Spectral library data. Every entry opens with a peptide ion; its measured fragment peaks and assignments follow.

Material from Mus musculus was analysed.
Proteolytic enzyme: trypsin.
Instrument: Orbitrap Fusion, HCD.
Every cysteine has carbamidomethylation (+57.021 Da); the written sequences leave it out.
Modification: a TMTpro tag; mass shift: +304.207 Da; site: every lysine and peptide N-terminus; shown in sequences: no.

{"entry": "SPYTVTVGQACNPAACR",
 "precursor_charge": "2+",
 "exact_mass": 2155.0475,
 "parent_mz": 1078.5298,
 "peak_list": [[1998.9246, 105], [1995.9202, 216], [1994.9114, 153], [1765.8169, 376], [1764.8110, 137, "y_16"], [1505.7142, 111], [1403.6422, 91, "y_13"], [1304.5822, 298, "y_12"], [1204.5326, 129, "y_11 isotope"], [1203.5286, 126, "y_11"], [1116.5801, 80], [1104.4651, 342, "y_10"], [1070.0214, 93, "precursor-NH3++"], [1052.5955, 85, "b_7"], [953.5283, 131, "b_6"], [935.5142, 101, "b_6-H2O"], [919.3852, 114, "y_8"], [852.4777, 171, "b_5"], [834.4733, 71, "b_5-H2O"], [753.4111, 168, "b_4"], [735.3992, 62, "b_4-H2O"], [688.3182, 131, "y_6"], [652.3615, 116, "b_3"], [624.3682, 102, "a_3"], [602.0085, 54], [574.2774, 204, "y_5"], [557.2504, 90, "y_5-NH3"], [514.2458, 61], [477.6821, 99], [477.6466, 106], [406.1867, 57, "y_3"], [400.0620, 55], [392.2469, 999, "b_1"], [364.2515, 195, "a_1"], [362.1721, 59, "PYT internal"], [344.1617, 96, "PYT-H2O internal"], [318.1245, 82, "y_2-NH3"], [305.2143, 202, "tag ion"], [261.1234, 59, "PY internal"], [230.1700, 96], [209.7473, 53], [204.0864, 85], [175.1190, 69, "y_1"], [173.4970, 494], [162.4508, 37], [159.2276, 40], [144.8974, 40], [141.5824, 43], [138.0550, 130], [136.0757, 66, "immonium Y"], [124.7158, 37], [113.7195, 32], [107.9740, 31], [107.9075, 29], [106.6663, 29], [101.0841, 31]]}
Confidence in the match: 99%

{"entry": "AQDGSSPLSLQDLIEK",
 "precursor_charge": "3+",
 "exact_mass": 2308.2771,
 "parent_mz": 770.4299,
 "peak_list": [[1186.6461, 121], [1147.6046, 72, "b_9"], [1129.5873, 115, "b_9-H2O"], [1060.5627, 126, "b_8"], [975.5472, 168], [954.5599, 166], [928.5085, 638], [927.5067, 77], [891.5110, 90], [861.4962, 63], [850.4240, 366, "b_6"], [832.4154, 194, "b_6-H2O"], [807.4899, 157], [804.4418, 78], [790.4680, 84], [789.4814, 75], [774.4707, 106], [763.3914, 73, "b_5"], [716.4282, 526], [715.4246, 73], [693.4495, 220, "y_3"], [679.4330, 297], [659.4434, 107], [621.4280, 61], [619.3378, 88, "b_3"], [609.3903, 179], [580.3642, 347, "y_2"], [564.4058, 330], [548.3744, 73], [546.3589, 136], [522.3603, 157], [513.2840, 137], [505.3318, 613], [492.2457, 59], [487.3215, 96], [451.3215, 999, "y_1"], [450.3192, 61], [433.2744, 91], [424.1832, 90], [406.2638, 224], [388.2890, 88], [386.1385, 64], [357.1783, 84, "LQD internal"], [340.1618, 83], [310.2135, 74], [305.2152, 164, "tag ion"], [298.1768, 237, "SPL internal"], [280.1660, 469, "SPL-H2O internal"], [276.1347, 78], [244.0930, 151], [230.1702, 111], [213.0872, 223], [212.1031, 205], [211.1443, 103], [197.1286, 86], [183.1494, 130], [173.5054, 153], [173.4957, 346], [173.1282, 70], [169.1337, 155], [159.0918, 110], [136.0759, 112], [120.0810, 167], [104.0530, 63]]}
Confidence in the match: 90%